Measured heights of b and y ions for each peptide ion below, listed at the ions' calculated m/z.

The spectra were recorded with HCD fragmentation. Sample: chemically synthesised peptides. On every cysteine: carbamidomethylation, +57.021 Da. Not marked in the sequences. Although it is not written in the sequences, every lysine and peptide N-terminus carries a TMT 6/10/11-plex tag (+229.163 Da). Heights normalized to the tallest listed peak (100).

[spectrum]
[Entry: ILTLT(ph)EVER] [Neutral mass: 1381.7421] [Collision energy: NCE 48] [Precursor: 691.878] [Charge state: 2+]
m/z:175.119 | i:100 | ann:y1
m/z:304.162 | i:13 | ann:y2
m/z:343.254 | i:80 | ann:b1
m/z:403.230 | i:28 | ann:y3
m/z:456.338 | i:46 | ann:b2
m/z:532.273 | i:7 | ann:y4
m/z:557.386 | i:44 | ann:b3
m/z:670.470 | i:11 | ann:b4

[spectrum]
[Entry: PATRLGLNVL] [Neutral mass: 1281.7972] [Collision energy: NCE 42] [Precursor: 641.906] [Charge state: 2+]
m/z:132.102 | i:8 | ann:y1
m/z:231.170 | i:29 | ann:y2
m/z:398.260 | i:28 | ann:b2
m/z:413.261 | i:11 | ann:b6^2
m/z:469.803 | i:11 | ann:b7^2
m/z:499.308 | i:20 | ann:b3
m/z:515.319 | i:6 | ann:y5
m/z:526.824 | i:100 | ann:b8^2
m/z:576.359 | i:10 | ann:b9^2
m/z:628.403 | i:4 | ann:y6
m/z:655.409 | i:4 | ann:b4
m/z:784.504 | i:9 | ann:y7
m/z:825.514 | i:10 | ann:b6
m/z:885.552 | i:9 | ann:y8
m/z:938.598 | i:6 | ann:b7
m/z:956.589 | i:22 | ann:y9
m/z:1052.641 | i:15 | ann:b8

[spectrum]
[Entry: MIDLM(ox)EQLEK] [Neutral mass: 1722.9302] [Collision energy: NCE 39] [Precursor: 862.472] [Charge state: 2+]
m/z:361.211 | i:67 | ann:b1
m/z:376.276 | i:54 | ann:y1
m/z:474.295 | i:24 | ann:b2
m/z:505.318 | i:28 | ann:y2
m/z:589.322 | i:100 | ann:b3
m/z:618.402 | i:19 | ann:y3
m/z:702.406 | i:23 | ann:b4
m/z:746.461 | i:14 | ann:y4
m/z:849.441 | i:2 | ann:b5
m/z:875.504 | i:12 | ann:y5
m/z:978.484 | i:2 | ann:b6
m/z:1106.542 | i:2 | ann:b7

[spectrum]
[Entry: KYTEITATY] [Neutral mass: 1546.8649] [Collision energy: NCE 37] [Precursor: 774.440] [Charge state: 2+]
m/z:182.081 | i:11 | ann:y1
m/z:283.129 | i:12 | ann:y2
m/z:490.794 | i:100 | ann:b4^2
m/z:547.337 | i:38 | ann:b5^2
m/z:587.428 | i:10 | ann:b1
m/z:597.860 | i:54 | ann:b6^2
m/z:633.379 | i:19 | ann:b7^2
m/z:683.903 | i:5 | ann:b8^2
m/z:750.491 | i:5 | ann:b2
m/z:851.539 | i:4 | ann:b3
m/z:980.582 | i:30 | ann:b4
m/z:1093.666 | i:10 | ann:b5
m/z:1194.714 | i:7 | ann:b6
m/z:1265.751 | i:3 | ann:b7

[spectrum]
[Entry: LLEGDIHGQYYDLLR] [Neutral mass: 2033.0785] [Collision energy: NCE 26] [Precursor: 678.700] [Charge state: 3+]
m/z:175.119 | i:1 | ann:y1
m/z:504.290 | i:1 | ann:b7^2
m/z:582.793 | i:2 | ann:y9^2
m/z:639.336 | i:3 | ann:y10^2
m/z:679.377 | i:100 | ann:y5
m/z:757.429 | i:5 | ann:b5
m/z:870.513 | i:2 | ann:b6
m/z:1027.521 | i:3 | ann:y8

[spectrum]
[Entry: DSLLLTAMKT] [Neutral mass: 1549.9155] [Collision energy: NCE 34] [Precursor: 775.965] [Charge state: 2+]
m/z:345.197 | i:89 | ann:b1
m/z:432.229 | i:54 | ann:b2
m/z:477.323 | i:39 | ann:y2
m/z:545.313 | i:83 | ann:b3
m/z:608.364 | i:35 | ann:y3
m/z:658.397 | i:100 | ann:b4
m/z:679.401 | i:41 | ann:y4
m/z:716.436 | i:86 | ann:b9^2
m/z:771.481 | i:65 | ann:b5
m/z:780.449 | i:73 | ann:y5
m/z:872.529 | i:27 | ann:b6
m/z:893.533 | i:42 | ann:y6
m/z:943.566 | i:23 | ann:b7
m/z:1006.617 | i:25 | ann:y7
m/z:1074.607 | i:13 | ann:b8
m/z:1119.701 | i:8 | ann:y8
m/z:1206.733 | i:19 | ann:y9

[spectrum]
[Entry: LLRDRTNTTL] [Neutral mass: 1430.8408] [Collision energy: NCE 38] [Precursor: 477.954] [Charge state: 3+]
m/z:132.102 | i:100 | ann:y1
m/z:233.150 | i:77 | ann:y2
m/z:306.723 | i:31 | ann:b3^2
m/z:343.254 | i:62 | ann:b1
m/z:364.237 | i:92 | ann:b4^2
m/z:442.287 | i:23 | ann:b5^2
m/z:456.338 | i:23 | ann:b2
m/z:492.811 | i:46 | ann:b6^2
m/z:545.304 | i:15 | ann:y9^2
m/z:549.833 | i:31 | ann:b7^2
m/z:600.357 | i:15 | ann:b8^2
m/z:705.389 | i:31 | ann:y6
m/z:727.466 | i:15 | ann:b4
m/z:820.416 | i:15 | ann:y7

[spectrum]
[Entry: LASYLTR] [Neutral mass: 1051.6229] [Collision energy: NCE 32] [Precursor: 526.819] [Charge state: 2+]
m/z:175.119 | i:100 | ann:y1
m/z:276.167 | i:7 | ann:y2
m/z:343.254 | i:35 | ann:b1
m/z:389.251 | i:6 | ann:y3
m/z:414.291 | i:16 | ann:b2
m/z:501.323 | i:30 | ann:b3
m/z:552.314 | i:5 | ann:y4
m/z:639.346 | i:15 | ann:y5
m/z:664.387 | i:89 | ann:b4
m/z:710.383 | i:63 | ann:y6
m/z:777.471 | i:83 | ann:b5
m/z:878.518 | i:50 | ann:b6

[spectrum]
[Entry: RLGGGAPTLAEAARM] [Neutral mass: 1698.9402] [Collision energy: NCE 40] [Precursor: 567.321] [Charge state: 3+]
m/z:150.058 | i:7 | ann:y1
m/z:193.639 | i:9 | ann:b1^2
m/z:306.159 | i:6 | ann:y2
m/z:307.203 | i:3 | ann:b4^2
m/z:335.714 | i:22 | ann:b5^2
m/z:371.232 | i:31 | ann:b6^2
m/z:377.197 | i:9 | ann:y3
m/z:386.271 | i:9 | ann:b1
m/z:419.758 | i:39 | ann:b7^2
m/z:470.282 | i:76 | ann:b8^2
m/z:480.253 | i:3 | ann:y9^2
m/z:526.824 | i:58 | ann:b9^2
m/z:562.343 | i:44 | ann:b10^2
m/z:577.276 | i:45 | ann:y5
m/z:626.864 | i:43 | ann:b11^2
m/z:648.313 | i:100 | ann:y6
m/z:662.383 | i:13 | ann:b12^2
m/z:670.420 | i:21 | ann:b5
m/z:697.901 | i:5 | ann:b13^2
m/z:741.457 | i:42 | ann:b6
m/z:761.397 | i:49 | ann:y7
m/z:862.445 | i:39 | ann:y8
m/z:939.557 | i:16 | ann:b8
m/z:959.498 | i:16 | ann:y9
m/z:1030.535 | i:2 | ann:y10
m/z:1052.641 | i:3 | ann:b9

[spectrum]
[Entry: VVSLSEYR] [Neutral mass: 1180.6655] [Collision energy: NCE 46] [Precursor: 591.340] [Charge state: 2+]
m/z:175.119 | i:100 | ann:y1
m/z:329.239 | i:78 | ann:b1
m/z:338.182 | i:100 | ann:y2
m/z:428.307 | i:51 | ann:b2
m/z:467.225 | i:5 | ann:y3
m/z:515.339 | i:81 | ann:b3
m/z:554.257 | i:8 | ann:y4
m/z:628.423 | i:29 | ann:b4
m/z:667.341 | i:5 | ann:y5
m/z:715.455 | i:24 | ann:b5
m/z:754.373 | i:12 | ann:y6
m/z:844.498 | i:7 | ann:b6
m/z:853.441 | i:15 | ann:y7

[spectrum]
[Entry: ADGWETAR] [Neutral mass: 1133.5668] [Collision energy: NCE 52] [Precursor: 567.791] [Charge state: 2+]
m/z:175.119 | i:100 | ann:y1
m/z:246.156 | i:17 | ann:y2
m/z:301.207 | i:23 | ann:b1
m/z:347.204 | i:23 | ann:y3
m/z:416.234 | i:70 | ann:b2
m/z:473.256 | i:64 | ann:b3
m/z:476.246 | i:6 | ann:y4
m/z:659.335 | i:22 | ann:b4
m/z:662.326 | i:2 | ann:y5
m/z:719.347 | i:19 | ann:y6
m/z:788.378 | i:8 | ann:b5
m/z:889.425 | i:1 | ann:b6

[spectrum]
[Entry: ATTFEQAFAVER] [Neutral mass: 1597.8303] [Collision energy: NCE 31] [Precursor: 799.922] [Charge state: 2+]
m/z:175.119 | i:100 | ann:y1
m/z:301.207 | i:70 | ann:b1
m/z:304.162 | i:15 | ann:y2
m/z:402.255 | i:36 | ann:b2
m/z:503.303 | i:38 | ann:b3
m/z:621.336 | i:21 | ann:y5
m/z:650.371 | i:31 | ann:b4
m/z:779.414 | i:48 | ann:b5
m/z:820.431 | i:25 | ann:y7
m/z:907.472 | i:34 | ann:b6
m/z:949.474 | i:27 | ann:y8
m/z:978.509 | i:40 | ann:b7
m/z:1096.542 | i:39 | ann:y9
m/z:1197.590 | i:46 | ann:y10
m/z:1295.683 | i:31 | ann:b10
m/z:1298.638 | i:39 | ann:y11
m/z:1424.726 | i:21 | ann:b11